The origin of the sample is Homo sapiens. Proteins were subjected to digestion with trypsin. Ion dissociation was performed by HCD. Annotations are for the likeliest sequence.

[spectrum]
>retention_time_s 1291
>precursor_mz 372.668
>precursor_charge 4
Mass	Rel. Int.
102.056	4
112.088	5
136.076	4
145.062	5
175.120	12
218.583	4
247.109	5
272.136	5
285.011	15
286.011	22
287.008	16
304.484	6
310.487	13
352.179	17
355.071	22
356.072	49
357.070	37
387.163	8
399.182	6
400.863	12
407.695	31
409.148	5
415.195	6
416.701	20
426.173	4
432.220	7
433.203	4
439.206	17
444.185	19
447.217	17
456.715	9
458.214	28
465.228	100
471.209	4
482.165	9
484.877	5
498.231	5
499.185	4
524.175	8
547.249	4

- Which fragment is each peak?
  * 465.228 = y7++
* 407.695 = y6-H2O++
* 458.214 = y11+++
* 416.701 = y6++
* 444.185 = b4+
* 352.179 = y5++
* 439.206 = y10+++
* 310.487 = y7+++
* 400.863 = y9+++
* 175.120 = y1+
* 456.715 = y7-NH3++
* 387.163 = internal-DRD
* 432.220 = y3+
* 415.195 = y3-NH3+
* 145.062 = a2+
* 112.088 = immonium R-NH3
* 272.136 = internal-DR
* 498.231 = internal-RDPE
* 471.209 = b8++
* 426.173 = b4-H2O+
* 102.056 = immonium E
* 547.249 = y4+

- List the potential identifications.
  DGDRDPERDQER (prob. 99%)

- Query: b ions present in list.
  b4 and b8.